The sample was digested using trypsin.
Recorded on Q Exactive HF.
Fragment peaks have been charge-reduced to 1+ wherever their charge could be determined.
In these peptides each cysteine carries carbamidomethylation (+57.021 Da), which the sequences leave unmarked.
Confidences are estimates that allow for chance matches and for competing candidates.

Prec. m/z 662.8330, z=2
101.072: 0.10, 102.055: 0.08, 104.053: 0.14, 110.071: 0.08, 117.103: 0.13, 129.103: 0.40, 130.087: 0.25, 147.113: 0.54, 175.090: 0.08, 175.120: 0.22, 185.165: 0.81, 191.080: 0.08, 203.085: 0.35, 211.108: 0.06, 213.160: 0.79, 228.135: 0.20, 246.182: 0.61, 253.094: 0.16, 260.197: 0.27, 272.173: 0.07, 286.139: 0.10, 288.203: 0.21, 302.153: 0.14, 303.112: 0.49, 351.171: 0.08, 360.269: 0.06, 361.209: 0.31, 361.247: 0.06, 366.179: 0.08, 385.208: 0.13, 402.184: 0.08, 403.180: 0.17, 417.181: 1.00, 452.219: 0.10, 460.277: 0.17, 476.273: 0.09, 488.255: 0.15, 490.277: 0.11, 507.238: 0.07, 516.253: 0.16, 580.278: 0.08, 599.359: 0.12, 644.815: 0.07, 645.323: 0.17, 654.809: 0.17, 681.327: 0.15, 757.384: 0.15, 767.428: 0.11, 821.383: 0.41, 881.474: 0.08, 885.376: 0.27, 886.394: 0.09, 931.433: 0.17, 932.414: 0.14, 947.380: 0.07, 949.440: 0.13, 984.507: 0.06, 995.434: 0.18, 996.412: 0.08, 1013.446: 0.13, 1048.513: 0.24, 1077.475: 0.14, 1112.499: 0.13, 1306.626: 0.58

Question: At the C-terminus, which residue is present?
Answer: Residue: lysine (K).

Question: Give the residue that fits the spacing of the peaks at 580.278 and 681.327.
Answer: A residue mass of 101.048, that of threonine (T), matches the observed gap of 101.049.

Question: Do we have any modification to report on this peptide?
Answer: Yes. Mods: oxidation on M6 and oxidation on M12.

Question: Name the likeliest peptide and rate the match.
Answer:
1. VIVQGM[Oxidation]TGATGM[Oxidation]K, 99%

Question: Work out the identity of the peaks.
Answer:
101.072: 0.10 imm. Q, 102.055: 0.08 unknown, 104.053: 0.14 imm. M, 110.071: 0.08 unknown, 117.103: 0.13 unknown, 129.103: 0.40 y1-H2O, 130.087: 0.25 y1-NH3, 147.113: 0.54 y1, 175.090: 0.08 unknown, 175.120: 0.22 unknown, 185.165: 0.81 a2, 191.080: 0.08 unknown, 203.085: 0.35 unknown, 211.108: 0.06 unknown, 213.160: 0.79 b2, 228.135: 0.20 unknown, 246.182: 0.61 unknown, 253.094: 0.16 unknown, 260.197: 0.27 unknown, 272.173: 0.07 unknown, 286.139: 0.10 unknown, 288.203: 0.21 unknown, 302.153: 0.14 unknown, 303.112: 0.49 unknown, 351.171: 0.08 y3, 360.269: 0.06 unknown, 361.209: 0.31 unknown, 361.247: 0.06 unknown, 366.179: 0.08 unknown, 385.208: 0.13 unknown, 402.184: 0.08 unknown, 403.180: 0.17 unknown, 417.181: 1.00 unknown, 452.219: 0.10 y4, 460.277: 0.17 unknown, 476.273: 0.09 unknown, 488.255: 0.15 unknown, 490.277: 0.11 unknown, 507.238: 0.07 unknown, 516.253: 0.16 unknown, 580.278: 0.08 y6, 599.359: 0.12 unknown, 644.815: 0.07 unknown, 645.323: 0.17 unknown, 654.809: 0.17 unknown, 681.327: 0.15 y7, 757.384: 0.15 unknown, 767.428: 0.11 unknown, 821.383: 0.41 y9-CH4SO, 881.474: 0.08 unknown, 885.376: 0.27 y9, 886.394: 0.09 unknown, 931.433: 0.17 unknown, 932.414: 0.14 unknown, 947.380: 0.07 unknown, 949.440: 0.13 y10-CH4SO, 984.507: 0.06 unknown, 995.434: 0.18 y10-H2O, 996.412: 0.08 y10-NH3, 1013.446: 0.13 y10, 1048.513: 0.24 y11-CH4SO, 1077.475: 0.14 unknown, 1112.499: 0.13 unknown, 1306.626: 0.58 unknown

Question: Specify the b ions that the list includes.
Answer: b2.

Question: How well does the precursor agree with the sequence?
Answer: We calculate m/z 662.8336, so the error is -0.9 ppm.